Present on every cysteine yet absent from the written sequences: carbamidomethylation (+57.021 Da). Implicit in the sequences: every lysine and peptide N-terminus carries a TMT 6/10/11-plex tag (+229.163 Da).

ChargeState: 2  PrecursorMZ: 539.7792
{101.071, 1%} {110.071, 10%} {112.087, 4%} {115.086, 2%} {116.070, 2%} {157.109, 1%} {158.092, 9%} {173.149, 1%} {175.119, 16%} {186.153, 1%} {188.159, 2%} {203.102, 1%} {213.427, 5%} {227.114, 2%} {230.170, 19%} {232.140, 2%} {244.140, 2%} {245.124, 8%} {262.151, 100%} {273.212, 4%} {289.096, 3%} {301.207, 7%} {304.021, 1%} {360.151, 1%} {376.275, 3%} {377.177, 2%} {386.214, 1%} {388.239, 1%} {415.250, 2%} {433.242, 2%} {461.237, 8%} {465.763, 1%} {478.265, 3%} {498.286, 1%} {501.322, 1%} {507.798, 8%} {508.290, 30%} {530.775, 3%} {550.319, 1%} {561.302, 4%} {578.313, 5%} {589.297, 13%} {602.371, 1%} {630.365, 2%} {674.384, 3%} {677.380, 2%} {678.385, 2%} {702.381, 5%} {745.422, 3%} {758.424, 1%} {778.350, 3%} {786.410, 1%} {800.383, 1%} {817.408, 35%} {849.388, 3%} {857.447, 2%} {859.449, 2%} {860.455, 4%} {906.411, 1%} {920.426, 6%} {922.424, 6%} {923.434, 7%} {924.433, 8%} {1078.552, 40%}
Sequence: ACQLDSR
P(correct): 0.99
Modifications: only the fixed ones | Monoisotopic mass: 1077.5440 Da | Precursor mass error: -0.1 ppm | Explained intensity: 68% | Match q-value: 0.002 | Order not shown by the fragments: none
Interpreted peaks: 262.151: y2, 1078.552: precursor, 817.408: b5, 230.170: tag ion, 175.119: y1, 589.297: b3, 158.092: y1-17, 461.237: b2, 245.124: y2-17, 301.207: b1, 702.381: b4, 273.212: a1, 112.087: imm. R-17, 561.302: a3, 289.096: int(CQ), 674.384: a4, 530.775: precursor-18(2+), 778.350: y6, 244.140: y2-18, 433.242: a2, 377.177: y3, 101.071: imm. Q, 157.109: y1-18, 800.383: b5-17, 360.151: y3-17

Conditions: Sample: Homo sapiens. Recorded for this sample: material: esophageal biopsy; multiplexed: Barrett's esophagus, paired adjacent normal and non-Barrett's control biopsies. Enzyme used for proteolysis: trypsin. The data come from Q Exactive HF-X. These are deconvoluted peaks, so an ion of higher charge, the precursor included, can appear at its 1+ m/z.